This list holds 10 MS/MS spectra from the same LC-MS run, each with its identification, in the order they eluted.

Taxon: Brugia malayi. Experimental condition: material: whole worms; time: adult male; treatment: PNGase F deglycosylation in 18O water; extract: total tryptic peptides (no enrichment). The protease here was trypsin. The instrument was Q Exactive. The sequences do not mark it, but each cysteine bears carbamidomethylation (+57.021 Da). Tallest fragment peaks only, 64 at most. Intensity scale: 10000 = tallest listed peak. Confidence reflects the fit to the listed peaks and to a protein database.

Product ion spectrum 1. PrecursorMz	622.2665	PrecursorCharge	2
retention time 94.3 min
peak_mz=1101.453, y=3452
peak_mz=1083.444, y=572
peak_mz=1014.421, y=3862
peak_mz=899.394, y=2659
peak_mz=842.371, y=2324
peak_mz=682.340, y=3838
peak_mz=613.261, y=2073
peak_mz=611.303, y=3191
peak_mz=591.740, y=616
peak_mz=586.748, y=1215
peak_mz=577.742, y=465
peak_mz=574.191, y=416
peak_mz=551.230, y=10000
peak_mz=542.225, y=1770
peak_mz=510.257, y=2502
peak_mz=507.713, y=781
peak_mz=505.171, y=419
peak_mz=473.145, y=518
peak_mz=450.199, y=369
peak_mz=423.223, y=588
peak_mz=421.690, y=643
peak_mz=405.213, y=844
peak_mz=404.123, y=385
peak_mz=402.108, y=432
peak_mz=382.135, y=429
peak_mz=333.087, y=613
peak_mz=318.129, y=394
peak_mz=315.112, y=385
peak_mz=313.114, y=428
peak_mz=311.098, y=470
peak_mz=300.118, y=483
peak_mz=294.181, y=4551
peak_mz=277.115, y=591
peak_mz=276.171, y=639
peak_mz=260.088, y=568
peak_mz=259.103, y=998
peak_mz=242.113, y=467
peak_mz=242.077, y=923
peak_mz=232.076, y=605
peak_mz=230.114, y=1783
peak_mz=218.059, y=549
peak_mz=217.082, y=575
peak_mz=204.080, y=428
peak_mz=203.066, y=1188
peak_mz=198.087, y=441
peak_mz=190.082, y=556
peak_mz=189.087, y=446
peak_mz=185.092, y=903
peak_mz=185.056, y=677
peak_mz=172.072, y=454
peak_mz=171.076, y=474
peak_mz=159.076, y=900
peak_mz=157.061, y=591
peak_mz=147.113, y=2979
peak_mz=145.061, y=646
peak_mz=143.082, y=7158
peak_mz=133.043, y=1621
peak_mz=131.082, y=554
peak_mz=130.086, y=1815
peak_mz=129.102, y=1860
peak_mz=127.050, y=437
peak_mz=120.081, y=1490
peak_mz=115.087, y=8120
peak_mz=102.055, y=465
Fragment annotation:
m/z 147.113: y1 +K
m/z 294.181: y2 +F
m/z 423.223: y3 +E
m/z 510.257: y4 +S
m/z 611.303: y5 +T
m/z 682.340: y6 +A
m/z 842.371: y7 +C
m/z 421.690: y7(2+)
m/z 899.394: y8 +G
m/z 450.199: y8(2+)
m/z 1014.421: y9 +D
m/z 507.713: y9(2+)
m/z 1101.453: y10 +S
m/z 551.230: y10(2+)
m/z 586.748: y11(2+) +A
m/z 143.082: b2 +AA
m/z 230.114: b3 +S
m/z 129.102: y1-18
m/z 130.086: y1-17
m/z 276.171: y2-18
m/z 405.213: y3-18
m/z 1083.444: y10-18
m/z 542.225: y10-18(2+)
m/z 577.742: y11-18(2+)
m/z 115.087: a2
m/z 613.261: precursor-18(2+)
m/z 131.082: int(AS-28)
m/z 159.076: int(AS)
m/z 171.076: int(TS-18)
m/z 185.056: int(SD-18)
m/z 189.087: int(TS)
m/z 203.066: int(SD)
m/z 204.080: int(CA-28)
m/z 217.082: int(SE)
m/z 218.059: int(GC)
m/z 232.076: int(CA)
m/z 242.077: int(SDG-18)
m/z 260.088: int(SDG)
m/z 300.118: int(TSE-18)
m/z 318.129: int(TSE)
m/z 333.087: int(DGC)
m/z 404.123: int(DGCA)
m/z 102.055: immonium E
m/z 120.081: immonium F
m/z 133.043: immonium C(cam)
Likeliest peptide: AASDGCATSEFK, probability 99%

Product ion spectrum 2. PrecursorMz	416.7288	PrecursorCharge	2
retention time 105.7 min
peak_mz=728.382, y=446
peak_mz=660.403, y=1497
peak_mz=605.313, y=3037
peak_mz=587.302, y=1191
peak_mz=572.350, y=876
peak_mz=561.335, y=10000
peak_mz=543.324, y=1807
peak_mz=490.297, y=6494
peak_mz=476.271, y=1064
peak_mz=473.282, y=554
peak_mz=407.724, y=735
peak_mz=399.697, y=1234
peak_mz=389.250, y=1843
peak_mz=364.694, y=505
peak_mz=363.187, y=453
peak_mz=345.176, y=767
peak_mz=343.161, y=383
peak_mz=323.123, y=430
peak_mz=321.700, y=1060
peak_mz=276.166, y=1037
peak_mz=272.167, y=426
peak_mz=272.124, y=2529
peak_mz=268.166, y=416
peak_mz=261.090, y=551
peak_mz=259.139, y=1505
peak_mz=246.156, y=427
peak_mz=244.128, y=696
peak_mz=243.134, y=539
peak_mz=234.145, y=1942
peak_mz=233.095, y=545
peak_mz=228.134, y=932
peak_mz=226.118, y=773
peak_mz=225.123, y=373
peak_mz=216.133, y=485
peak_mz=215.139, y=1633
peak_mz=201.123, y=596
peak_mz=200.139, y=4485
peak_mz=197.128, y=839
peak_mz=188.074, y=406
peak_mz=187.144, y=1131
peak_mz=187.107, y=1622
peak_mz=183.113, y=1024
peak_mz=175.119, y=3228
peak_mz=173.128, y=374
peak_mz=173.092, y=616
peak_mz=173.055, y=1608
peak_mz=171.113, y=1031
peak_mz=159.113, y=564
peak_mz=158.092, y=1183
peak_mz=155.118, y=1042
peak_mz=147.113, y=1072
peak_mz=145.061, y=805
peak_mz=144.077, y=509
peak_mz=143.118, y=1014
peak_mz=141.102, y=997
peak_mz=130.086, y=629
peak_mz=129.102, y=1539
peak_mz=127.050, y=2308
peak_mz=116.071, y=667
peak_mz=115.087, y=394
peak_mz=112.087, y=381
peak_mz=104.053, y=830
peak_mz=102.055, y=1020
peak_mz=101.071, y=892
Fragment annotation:
m/z 175.119: y1 +R
m/z 276.166: y2 +T
m/z 389.250: y3 +L
m/z 490.297: y4 +T
m/z 561.335: y5 +A
m/z 660.403: y6 +V
m/z 173.055: b2 +GD
m/z 272.124: b3 +V
m/z 343.161: b4 +A
m/z 158.092: y1-17
m/z 259.139: y2-17
m/z 543.324: y5-18
m/z 272.167: y5-18(2+)
m/z 321.700: y6-18(2+)
m/z 145.061: a2
m/z 244.128: a3
m/z 407.724: precursor-18(2+)
m/z 143.118: int(VA-28)
m/z 171.113: int(VA)
m/z 173.092: int(AT)
m/z 187.144: int(TL-28)
m/z 197.128: int(TL-18)
m/z 215.139: int(TL)
m/z 112.087: immonium R-17
Likeliest peptide: GDVATLTR, probability 99%

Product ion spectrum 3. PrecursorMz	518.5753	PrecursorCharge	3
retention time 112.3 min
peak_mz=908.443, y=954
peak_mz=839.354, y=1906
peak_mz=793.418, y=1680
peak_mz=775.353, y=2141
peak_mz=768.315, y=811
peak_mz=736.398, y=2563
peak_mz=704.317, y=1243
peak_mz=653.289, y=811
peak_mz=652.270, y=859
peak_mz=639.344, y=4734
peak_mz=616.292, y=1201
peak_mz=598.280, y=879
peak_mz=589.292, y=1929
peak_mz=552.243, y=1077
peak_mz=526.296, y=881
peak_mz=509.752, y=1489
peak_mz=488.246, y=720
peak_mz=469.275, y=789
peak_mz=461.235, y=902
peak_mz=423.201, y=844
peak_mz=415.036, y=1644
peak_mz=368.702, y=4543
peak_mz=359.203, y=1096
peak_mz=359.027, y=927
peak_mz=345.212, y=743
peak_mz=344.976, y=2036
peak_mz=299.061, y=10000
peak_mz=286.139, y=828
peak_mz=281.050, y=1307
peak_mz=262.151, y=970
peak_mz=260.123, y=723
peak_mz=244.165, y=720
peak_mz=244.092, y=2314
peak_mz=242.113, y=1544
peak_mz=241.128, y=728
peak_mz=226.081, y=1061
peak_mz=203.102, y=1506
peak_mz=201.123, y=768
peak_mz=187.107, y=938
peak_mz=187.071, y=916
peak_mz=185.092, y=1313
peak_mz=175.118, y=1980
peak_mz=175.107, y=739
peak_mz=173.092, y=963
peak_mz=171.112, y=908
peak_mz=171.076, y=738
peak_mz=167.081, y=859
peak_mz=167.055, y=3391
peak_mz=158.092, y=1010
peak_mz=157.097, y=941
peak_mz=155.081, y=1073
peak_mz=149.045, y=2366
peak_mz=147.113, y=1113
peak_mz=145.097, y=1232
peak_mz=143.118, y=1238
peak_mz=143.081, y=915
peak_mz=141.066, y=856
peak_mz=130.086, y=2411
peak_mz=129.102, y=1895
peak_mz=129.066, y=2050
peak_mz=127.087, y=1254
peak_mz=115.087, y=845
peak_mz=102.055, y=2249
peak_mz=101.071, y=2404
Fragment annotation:
m/z 175.118: y1 +R
m/z 423.201: y3 +TM[Oxidation]
m/z 552.243: y4 +E
m/z 653.289: y5 +T
m/z 768.315: y6 +D
m/z 839.354: y7 +A
m/z 203.102: b2 +TT
m/z 260.123: b3 +G
m/z 616.292: b6 +INE
m/z 158.092: y1-17
m/z 359.203: y3-64
m/z 488.246: y4-64
m/z 589.292: y5-64
m/z 704.317: y6-64
m/z 775.353: y7-64
m/z 185.092: b2-18
m/z 242.113: b3-18
m/z 598.280: b6-18
m/z 175.107: a2
m/z 102.055: immonium E
Likeliest peptide: TTGINEVADTETM[Oxidation]R, probability 99%

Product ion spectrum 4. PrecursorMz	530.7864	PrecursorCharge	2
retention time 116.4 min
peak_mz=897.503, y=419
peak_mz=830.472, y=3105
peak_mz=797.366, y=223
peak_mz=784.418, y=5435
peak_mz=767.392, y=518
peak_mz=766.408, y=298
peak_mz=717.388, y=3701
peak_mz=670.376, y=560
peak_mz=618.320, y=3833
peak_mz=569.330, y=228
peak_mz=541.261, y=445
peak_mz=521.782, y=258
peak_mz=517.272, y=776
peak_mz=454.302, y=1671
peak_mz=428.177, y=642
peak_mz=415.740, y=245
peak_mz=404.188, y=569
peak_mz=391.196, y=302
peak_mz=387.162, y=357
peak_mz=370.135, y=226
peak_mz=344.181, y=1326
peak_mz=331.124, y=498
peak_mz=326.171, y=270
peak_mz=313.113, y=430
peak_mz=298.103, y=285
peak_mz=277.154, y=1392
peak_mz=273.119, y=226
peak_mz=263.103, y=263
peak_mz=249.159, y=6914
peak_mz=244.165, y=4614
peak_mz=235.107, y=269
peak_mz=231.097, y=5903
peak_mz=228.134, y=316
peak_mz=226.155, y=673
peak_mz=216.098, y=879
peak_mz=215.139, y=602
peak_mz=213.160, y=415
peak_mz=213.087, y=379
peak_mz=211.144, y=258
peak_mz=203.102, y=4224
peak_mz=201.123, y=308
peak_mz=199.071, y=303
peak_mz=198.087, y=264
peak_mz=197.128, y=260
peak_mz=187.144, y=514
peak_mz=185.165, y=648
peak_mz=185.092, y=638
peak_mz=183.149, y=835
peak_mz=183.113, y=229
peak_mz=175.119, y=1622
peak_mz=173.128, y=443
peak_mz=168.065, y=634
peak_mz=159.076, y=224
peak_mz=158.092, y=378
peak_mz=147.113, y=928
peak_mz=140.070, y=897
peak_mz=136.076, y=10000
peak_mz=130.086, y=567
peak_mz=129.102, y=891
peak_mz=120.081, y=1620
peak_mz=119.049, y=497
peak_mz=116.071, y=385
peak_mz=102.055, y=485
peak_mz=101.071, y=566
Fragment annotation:
m/z 175.119: y1 +R
m/z 404.188: y3 +ND
m/z 517.272: y4 +L
m/z 618.320: y5 +T
m/z 717.388: y6 +V
m/z 830.472: y7 +I
m/z 415.740: y7(2+)
m/z 231.097: b2 +TE
m/z 344.181: b3 +I
m/z 158.092: y1-17
m/z 273.119: y2-17
m/z 387.162: y3-17
m/z 213.087: b2-18
m/z 326.171: b3-18
m/z 203.102: a2
m/z 521.782: precursor-18(2+)
m/z 102.055: immonium E
Likeliest peptide: TEIVTLNDR, probability 99%

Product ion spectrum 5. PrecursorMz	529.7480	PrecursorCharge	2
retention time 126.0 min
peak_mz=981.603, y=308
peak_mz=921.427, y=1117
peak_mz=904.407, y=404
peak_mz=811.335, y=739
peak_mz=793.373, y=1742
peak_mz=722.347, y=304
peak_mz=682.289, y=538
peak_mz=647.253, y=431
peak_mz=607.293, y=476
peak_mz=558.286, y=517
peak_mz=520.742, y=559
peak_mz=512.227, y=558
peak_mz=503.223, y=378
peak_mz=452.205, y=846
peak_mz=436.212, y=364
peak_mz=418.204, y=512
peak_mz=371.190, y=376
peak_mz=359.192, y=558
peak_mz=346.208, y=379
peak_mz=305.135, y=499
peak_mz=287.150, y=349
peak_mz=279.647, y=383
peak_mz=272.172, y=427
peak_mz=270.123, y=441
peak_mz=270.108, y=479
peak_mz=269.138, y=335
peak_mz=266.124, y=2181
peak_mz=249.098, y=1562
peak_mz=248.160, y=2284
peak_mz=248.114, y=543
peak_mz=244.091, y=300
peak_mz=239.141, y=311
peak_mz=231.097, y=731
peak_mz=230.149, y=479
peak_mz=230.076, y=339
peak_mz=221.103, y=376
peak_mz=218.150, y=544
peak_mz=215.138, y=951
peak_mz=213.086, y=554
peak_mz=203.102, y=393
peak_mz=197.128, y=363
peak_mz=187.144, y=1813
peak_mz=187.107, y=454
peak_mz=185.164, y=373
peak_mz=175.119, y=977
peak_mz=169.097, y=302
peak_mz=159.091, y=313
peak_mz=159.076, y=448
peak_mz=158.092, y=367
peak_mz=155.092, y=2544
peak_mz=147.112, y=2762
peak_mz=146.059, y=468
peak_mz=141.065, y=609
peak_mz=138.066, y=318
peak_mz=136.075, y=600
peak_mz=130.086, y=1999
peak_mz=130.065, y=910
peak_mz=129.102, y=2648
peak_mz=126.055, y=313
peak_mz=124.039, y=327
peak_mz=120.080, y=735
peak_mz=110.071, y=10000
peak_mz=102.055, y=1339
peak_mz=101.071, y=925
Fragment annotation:
m/z 147.112: y1 +K
m/z 248.160: y2 +T
m/z 607.293: y5 +TEE
m/z 793.373: y6 +W
m/z 921.427: y7 +Q
m/z 266.124: b2 +HQ
m/z 452.205: b3 +W
m/z 682.289: b5 +TE
m/z 811.335: b6 +E
m/z 129.102: y1-18
m/z 130.086: y1-17
m/z 230.149: y2-18
m/z 359.192: y3-18
m/z 904.407: y7-17
m/z 248.114: b2-18
m/z 249.098: b2-17
m/z 520.742: precursor-18(2+)
m/z 203.102: int(TE-28)
m/z 213.086: int(TE-18)
m/z 231.097: int(TE)
m/z 101.071: immonium Q
m/z 102.055: immonium E
m/z 110.071: immonium H
m/z 159.091: immonium W
Likeliest peptide: HQWTEETK, probability 99%

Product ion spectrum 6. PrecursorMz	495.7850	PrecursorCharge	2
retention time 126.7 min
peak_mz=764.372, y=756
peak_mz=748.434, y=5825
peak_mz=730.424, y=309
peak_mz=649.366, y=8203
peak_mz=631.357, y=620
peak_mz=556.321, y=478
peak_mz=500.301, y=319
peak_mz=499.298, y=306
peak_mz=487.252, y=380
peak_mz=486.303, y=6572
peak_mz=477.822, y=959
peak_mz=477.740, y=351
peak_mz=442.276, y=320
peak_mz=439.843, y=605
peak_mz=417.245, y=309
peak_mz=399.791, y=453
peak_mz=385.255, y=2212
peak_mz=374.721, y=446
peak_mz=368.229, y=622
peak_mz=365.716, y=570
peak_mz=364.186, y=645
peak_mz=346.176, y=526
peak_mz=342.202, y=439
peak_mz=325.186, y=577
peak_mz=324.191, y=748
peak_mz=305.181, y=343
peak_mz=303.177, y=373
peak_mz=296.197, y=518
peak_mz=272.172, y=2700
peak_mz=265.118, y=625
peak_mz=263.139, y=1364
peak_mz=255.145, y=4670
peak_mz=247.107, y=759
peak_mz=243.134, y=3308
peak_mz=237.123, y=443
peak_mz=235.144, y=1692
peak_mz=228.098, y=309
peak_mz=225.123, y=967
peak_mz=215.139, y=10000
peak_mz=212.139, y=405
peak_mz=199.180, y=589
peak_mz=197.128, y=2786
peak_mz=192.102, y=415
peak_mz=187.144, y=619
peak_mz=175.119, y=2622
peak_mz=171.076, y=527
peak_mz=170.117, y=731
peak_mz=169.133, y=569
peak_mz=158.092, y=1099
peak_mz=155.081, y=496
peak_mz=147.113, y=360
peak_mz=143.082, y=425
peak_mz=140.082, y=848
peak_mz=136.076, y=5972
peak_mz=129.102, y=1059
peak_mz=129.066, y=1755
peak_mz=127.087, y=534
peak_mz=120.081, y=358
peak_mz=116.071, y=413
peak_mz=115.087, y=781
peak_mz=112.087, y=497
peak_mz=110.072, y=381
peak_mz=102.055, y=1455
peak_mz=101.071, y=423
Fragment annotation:
m/z 175.119: y1 +R
m/z 272.172: y2 +P
m/z 385.255: y3 +L
m/z 486.303: y4 +T
m/z 649.366: y5 +Y
m/z 325.186: y5(2+)
m/z 748.434: y6 +V
m/z 374.721: y6(2+)
m/z 243.134: b2 +EI
m/z 342.202: b3 +V
m/z 158.092: y1-17
m/z 255.145: y2-17
m/z 368.229: y3-17
m/z 235.144: y4-17(2+)
m/z 631.357: y5-18
m/z 730.424: y6-18
m/z 365.716: y6-18(2+)
m/z 225.123: b2-18
m/z 324.191: b3-18
m/z 487.252: b4-18
m/z 102.055: a1
m/z 215.139: a2
m/z 237.123: int(YT-28)
m/z 247.107: int(YT-18)
m/z 263.139: int(VY)
m/z 265.118: int(YT)
m/z 346.176: int(VYT-18)
m/z 364.186: int(VYT)
m/z 112.087: immonium R-17
m/z 136.076: immonium Y
Likeliest peptide: EIVYTLPR, probability 99%

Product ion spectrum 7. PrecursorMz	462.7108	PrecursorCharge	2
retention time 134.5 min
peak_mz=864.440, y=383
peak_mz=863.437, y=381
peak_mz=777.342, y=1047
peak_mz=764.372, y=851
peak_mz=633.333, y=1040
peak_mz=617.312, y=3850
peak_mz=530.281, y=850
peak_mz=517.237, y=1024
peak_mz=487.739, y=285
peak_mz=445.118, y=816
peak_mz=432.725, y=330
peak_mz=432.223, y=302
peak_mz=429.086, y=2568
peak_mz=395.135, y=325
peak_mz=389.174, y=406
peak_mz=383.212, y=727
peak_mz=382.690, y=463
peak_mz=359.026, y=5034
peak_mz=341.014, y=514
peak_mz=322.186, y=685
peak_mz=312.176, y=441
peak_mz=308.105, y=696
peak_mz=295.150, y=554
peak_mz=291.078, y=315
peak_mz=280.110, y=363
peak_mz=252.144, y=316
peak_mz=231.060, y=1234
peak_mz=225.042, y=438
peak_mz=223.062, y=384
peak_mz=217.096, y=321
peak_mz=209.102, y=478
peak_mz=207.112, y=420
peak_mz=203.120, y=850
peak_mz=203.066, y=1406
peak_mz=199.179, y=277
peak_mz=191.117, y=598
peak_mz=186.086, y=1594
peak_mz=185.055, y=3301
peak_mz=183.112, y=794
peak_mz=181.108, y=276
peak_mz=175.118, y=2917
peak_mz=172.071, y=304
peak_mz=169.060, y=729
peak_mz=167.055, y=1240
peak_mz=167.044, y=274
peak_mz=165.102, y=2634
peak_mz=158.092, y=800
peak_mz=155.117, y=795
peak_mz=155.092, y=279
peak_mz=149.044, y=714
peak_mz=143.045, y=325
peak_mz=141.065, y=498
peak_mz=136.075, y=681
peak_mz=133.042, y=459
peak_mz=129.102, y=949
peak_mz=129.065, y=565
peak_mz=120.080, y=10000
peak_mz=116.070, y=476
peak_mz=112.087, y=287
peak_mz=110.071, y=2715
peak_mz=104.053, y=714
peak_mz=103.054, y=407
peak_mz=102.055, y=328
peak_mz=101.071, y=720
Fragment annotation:
m/z 175.118: y1 +R
m/z 312.176: y2 +H
m/z 383.212: y3 +A
m/z 530.281: y4 +F
m/z 617.312: y5 +S
m/z 777.342: y6 +C
m/z 389.174: y6(2+)
m/z 308.105: b2 +FC
m/z 395.135: b3 +S
m/z 158.092: y1-17
m/z 295.150: y2-17
m/z 280.110: a2
m/z 110.071: immonium H
m/z 112.087: immonium R-17
m/z 120.080: immonium F
m/z 133.042: immonium C(cam)
Likeliest peptide: FCSFAHR, probability 99%

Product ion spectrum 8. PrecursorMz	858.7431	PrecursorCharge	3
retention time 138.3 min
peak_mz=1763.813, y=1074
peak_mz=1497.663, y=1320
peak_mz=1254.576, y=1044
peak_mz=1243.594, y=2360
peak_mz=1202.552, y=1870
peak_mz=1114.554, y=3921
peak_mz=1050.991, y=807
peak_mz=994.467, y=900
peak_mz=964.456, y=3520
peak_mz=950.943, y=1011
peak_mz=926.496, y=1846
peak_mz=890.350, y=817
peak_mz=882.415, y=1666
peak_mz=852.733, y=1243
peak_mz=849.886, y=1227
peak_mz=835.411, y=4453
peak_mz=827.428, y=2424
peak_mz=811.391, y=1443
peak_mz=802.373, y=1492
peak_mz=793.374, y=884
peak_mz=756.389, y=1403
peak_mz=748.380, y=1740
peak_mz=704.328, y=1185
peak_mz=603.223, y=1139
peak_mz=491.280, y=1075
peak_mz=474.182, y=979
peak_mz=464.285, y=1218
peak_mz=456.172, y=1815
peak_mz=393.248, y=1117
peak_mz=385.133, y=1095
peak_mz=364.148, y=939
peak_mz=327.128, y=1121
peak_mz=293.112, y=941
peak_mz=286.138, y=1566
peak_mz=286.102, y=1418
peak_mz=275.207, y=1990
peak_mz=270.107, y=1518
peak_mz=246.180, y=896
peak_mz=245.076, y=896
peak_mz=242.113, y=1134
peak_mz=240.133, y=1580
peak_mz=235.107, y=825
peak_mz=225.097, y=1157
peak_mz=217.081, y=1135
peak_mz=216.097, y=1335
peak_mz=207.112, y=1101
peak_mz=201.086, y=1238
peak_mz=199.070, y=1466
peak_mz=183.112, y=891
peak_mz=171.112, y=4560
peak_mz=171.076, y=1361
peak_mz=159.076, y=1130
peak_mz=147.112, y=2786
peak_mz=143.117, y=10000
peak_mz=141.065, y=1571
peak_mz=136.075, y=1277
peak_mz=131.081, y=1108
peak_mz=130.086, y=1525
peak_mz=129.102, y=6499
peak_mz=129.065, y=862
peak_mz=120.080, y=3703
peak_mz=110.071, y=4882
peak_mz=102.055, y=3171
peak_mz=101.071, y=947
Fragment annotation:
m/z 147.112: y1 +K
m/z 275.207: y2 +K
m/z 491.280: y4 +SE
m/z 748.380: y7 +GAE
m/z 835.411: y8 +S
m/z 964.456: y9 +E
m/z 704.328: y13(2+)
m/z 1763.813: y17
m/z 882.415: y17(2+)
m/z 950.943: y18(2+) +H
m/z 994.467: y19(2+) +S
m/z 1050.991: y20(2+) +L
m/z 1202.552: y23(2+) +DST
m/z 171.112: b2 +AV
m/z 286.138: b3 +D
m/z 811.391: b8
m/z 1497.663: b15
m/z 129.102: y1-18
m/z 130.086: y1-17
m/z 793.374: b8-18
m/z 143.117: a2
m/z 852.733: precursor-18(3+)
m/z 101.071: int(GA-28)
m/z 129.065: int(GA)
m/z 131.081: int(SA-28)
m/z 141.065: int(SA-18)
m/z 159.076: int(SA)
m/z 199.070: int(SE-18)
m/z 201.086: int(AE)
m/z 216.097: int(SGA)
m/z 217.081: int(SE)
m/z 225.097: int(SH)
m/z 102.055: immonium E
m/z 110.071: immonium H
Likeliest peptide: AVDSTLSHPSATSENIESGAESEKK, probability 99%

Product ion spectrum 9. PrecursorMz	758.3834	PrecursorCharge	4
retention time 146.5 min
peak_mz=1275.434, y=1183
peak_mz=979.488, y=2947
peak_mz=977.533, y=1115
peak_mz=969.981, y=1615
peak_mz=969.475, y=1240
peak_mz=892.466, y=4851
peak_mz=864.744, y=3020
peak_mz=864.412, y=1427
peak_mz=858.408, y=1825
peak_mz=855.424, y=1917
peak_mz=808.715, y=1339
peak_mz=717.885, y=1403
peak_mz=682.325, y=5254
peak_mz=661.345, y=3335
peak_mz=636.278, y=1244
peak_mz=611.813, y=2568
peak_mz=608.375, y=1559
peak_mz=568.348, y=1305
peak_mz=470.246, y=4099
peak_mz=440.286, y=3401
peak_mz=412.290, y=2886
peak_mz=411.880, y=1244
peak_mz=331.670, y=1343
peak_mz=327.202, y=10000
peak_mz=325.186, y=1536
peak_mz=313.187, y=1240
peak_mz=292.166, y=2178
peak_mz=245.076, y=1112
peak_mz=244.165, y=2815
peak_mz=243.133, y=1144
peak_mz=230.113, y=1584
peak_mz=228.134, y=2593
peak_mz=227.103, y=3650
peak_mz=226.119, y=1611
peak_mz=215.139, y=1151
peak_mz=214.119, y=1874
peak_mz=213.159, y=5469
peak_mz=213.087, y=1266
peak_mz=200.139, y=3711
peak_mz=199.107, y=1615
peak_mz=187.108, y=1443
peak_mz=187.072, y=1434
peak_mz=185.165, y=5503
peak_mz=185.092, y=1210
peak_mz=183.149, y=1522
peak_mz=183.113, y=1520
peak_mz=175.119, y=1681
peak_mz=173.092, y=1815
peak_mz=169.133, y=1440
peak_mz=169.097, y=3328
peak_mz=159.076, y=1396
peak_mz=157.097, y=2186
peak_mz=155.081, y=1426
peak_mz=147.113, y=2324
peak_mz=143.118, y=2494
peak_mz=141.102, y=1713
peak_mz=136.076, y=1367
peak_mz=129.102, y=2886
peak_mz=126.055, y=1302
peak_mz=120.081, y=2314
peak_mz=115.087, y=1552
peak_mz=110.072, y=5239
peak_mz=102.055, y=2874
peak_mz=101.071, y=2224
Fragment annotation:
m/z 175.119: y1 +R
m/z 470.246: y4 +HTG
m/z 682.325: y6 +PD
m/z 892.466: y8 +PI
m/z 979.488: y9 +S
m/z 611.813: y12(2+) +GSV
m/z 661.345: y13(2+) +V
m/z 717.885: y14(2+) +I
m/z 969.475: y18(2+)
m/z 864.412: y24(3+)
m/z 213.159: b2 +IV
m/z 327.202: b3 +N
m/z 440.286: b4 +I
m/z 608.375: b6 +PA
m/z 185.165: a2
m/z 412.290: a4
m/z 129.102: int(VG-28)
m/z 141.102: int(PA-28)
m/z 157.097: int(VG)
m/z 159.076: int(TG)
m/z 169.097: int(PA)
m/z 185.092: int(SP)
m/z 187.108: int(SV)
m/z 199.107: int(PE-28)
m/z 200.139: int(NI-28)
m/z 213.087: int(PD)
m/z 214.119: int(VN)
m/z 227.103: int(PE)
m/z 228.134: int(NI)
m/z 230.113: int(QT)
m/z 325.186: int(NIP)
m/z 101.071: immonium Q
m/z 102.055: immonium E
m/z 110.072: immonium H
m/z 864.744: y24(3+) M+1
m/z 969.981: y18(2+) M+1
Likeliest peptide: IVNIPAPEMQTQCNIVGSVSPIPDHTGR, probability 90%

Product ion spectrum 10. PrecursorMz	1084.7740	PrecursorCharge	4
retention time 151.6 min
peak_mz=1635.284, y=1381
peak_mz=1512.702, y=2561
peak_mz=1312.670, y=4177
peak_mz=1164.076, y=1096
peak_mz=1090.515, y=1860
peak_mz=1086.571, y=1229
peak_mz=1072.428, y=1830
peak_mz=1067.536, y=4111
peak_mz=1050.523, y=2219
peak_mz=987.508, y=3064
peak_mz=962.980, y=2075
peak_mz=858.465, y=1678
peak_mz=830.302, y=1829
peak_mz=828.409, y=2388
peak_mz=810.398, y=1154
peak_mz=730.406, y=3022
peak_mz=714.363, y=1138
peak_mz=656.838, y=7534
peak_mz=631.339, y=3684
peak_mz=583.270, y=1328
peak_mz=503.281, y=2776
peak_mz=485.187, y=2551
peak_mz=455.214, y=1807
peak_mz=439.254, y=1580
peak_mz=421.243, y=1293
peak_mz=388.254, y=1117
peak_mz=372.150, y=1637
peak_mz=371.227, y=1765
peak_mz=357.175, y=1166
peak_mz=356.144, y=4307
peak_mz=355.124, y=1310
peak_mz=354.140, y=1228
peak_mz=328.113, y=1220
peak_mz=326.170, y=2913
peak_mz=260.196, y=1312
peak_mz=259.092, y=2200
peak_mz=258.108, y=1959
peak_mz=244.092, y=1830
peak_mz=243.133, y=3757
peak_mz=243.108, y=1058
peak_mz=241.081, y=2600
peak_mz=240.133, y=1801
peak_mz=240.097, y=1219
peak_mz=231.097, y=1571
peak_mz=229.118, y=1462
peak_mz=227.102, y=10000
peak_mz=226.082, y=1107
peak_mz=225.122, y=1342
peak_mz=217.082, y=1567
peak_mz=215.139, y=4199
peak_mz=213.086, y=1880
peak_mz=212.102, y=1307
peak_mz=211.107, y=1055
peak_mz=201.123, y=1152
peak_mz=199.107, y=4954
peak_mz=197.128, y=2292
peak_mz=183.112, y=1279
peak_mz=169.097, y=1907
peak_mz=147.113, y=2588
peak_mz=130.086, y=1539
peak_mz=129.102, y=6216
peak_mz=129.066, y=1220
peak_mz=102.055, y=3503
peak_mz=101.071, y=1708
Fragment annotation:
m/z 147.113: y1 +K
m/z 260.196: y2 +L
m/z 388.254: y3 +Q
m/z 503.281: y4 +D
m/z 631.339: y5 +Q
m/z 730.406: y6 +V
m/z 858.465: y7 +Q
m/z 987.508: y8 +E
m/z 1086.571: y9 +V
m/z 1312.670: y11 +PE
m/z 656.838: y11(2+)
m/z 1164.076: y20(2+)
m/z 1635.284: y28(2+)
m/z 1090.515: y28(3+)
m/z 243.133: b2 +EL
m/z 714.363: b6
m/z 828.409: b7 +N
m/z 1067.536: b10 +PAA
m/z 1512.702: b27(2+)
m/z 129.102: y1-18
m/z 130.086: y1-17
m/z 371.227: y3-17
m/z 225.122: b2-18
m/z 439.254: b4-18
m/z 810.398: b7-18
m/z 102.055: a1
m/z 215.139: a2
m/z 169.097: int(PA)
m/z 199.107: int(PE-28)
m/z 201.123: int(EV-28)
m/z 211.107: int(EV-18)
m/z 212.102: int(NP)
m/z 213.086: int(TE-18)
m/z 217.082: int(ES)
m/z 227.102: int(PE)
m/z 229.118: int(EV)
m/z 231.097: int(TE)
m/z 240.097: int(EQ-18)
m/z 240.133: int(PAA)
m/z 241.081: int(EE-18)
m/z 243.108: int(QN)
m/z 244.092: int(QD)
m/z 258.108: int(EQ)
m/z 259.092: int(EE)
m/z 326.170: int(PEV)
m/z 354.140: int(EQN-18)
m/z 356.144: int(PEE)
m/z 357.175: int(VEQ)
m/z 372.150: int(EQN)
m/z 455.214: int(EPEV)
m/z 485.187: int(PEEE)
m/z 583.270: int(PEVEQ)
m/z 101.071: immonium Q
Likeliest peptide: ELLTEQNPAAPEEESEELEVEGLKETEPEVEQVQDQLK, probability 90%